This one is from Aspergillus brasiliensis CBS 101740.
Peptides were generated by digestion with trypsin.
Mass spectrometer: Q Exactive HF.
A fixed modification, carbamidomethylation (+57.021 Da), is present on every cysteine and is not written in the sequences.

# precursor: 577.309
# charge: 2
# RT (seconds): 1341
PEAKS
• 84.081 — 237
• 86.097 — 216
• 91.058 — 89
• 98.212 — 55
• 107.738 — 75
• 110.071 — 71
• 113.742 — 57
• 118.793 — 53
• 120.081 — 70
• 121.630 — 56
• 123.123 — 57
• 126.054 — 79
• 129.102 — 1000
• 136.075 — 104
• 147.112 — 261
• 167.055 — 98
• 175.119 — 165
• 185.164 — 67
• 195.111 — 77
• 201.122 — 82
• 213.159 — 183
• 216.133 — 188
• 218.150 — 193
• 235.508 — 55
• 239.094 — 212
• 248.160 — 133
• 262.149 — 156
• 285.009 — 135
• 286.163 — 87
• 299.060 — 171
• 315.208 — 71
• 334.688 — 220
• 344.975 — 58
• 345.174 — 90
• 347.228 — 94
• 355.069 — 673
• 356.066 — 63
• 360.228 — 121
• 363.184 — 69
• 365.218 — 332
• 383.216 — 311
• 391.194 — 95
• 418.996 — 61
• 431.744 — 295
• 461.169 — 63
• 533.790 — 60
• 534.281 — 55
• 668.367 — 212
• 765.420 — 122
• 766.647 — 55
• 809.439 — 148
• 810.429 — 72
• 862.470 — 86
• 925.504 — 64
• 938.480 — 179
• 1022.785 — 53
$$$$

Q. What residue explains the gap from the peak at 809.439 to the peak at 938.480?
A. The two peaks differ by 129.041; this matches glutamate (E), residue mass 129.043.

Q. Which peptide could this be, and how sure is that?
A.
#1 SKEFDSIVTK - 0.99

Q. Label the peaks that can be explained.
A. 84.081: K-NH3 immonium, 86.097: L/I immonium, 120.081: F immonium, 129.102: y1-H2O, 147.112: y1, 216.133: b2, 248.160: y2, 345.174: b3, 347.228: y3, 533.790: y9++, 809.439: y7, 938.480: y8